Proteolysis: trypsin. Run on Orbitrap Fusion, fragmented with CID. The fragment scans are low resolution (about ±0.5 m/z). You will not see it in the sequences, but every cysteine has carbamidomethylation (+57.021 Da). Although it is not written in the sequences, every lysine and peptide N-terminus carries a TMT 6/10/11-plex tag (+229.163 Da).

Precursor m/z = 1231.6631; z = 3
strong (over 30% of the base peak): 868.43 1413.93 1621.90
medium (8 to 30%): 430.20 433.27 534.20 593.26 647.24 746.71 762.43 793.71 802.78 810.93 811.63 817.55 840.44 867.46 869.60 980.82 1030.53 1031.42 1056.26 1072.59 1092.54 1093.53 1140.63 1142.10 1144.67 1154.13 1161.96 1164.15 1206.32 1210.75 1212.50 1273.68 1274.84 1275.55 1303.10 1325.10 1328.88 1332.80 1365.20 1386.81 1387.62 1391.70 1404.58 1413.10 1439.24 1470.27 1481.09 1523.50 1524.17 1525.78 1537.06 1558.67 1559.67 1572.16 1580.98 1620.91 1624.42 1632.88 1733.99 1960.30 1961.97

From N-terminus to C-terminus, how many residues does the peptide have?
A total of 30 residues.

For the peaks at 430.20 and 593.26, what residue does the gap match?
For a gap of 163.06, the match is tyrosine (Y), with residue mass 163.06.

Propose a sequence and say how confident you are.
SIYFQPPSFYVSAQDLPHIENGGVAVLTGK
Probability: 0.99

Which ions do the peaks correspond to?
430.20 -> b2, 433.27 -> y2, 534.20 -> y3, 593.26 -> b3, 762.43 -> y13^2+, 810.93 -> y14^2+, 817.55 -> y6, 840.44 -> a5, 867.46 -> y15^2+, 868.43 -> b5, 869.60 -> b5 13C, 1030.53 -> y9, 1144.67 -> y10, 1154.13 -> b18^2+, 1210.75 -> b19^2+, 1273.68 -> y11, 1274.84 -> y11 13C, 1275.55 -> b20^2+, 1365.20 -> y24^2+, 1386.81 -> y12, 1387.62 -> y12 13C, 1413.10 -> y25^2+, 1524.17 -> b26^2+, 1558.67 -> b11, 1559.67 -> b11 13C, 1620.91 -> y14, 1621.90 -> b28-H2O^2+, 1733.99 -> y15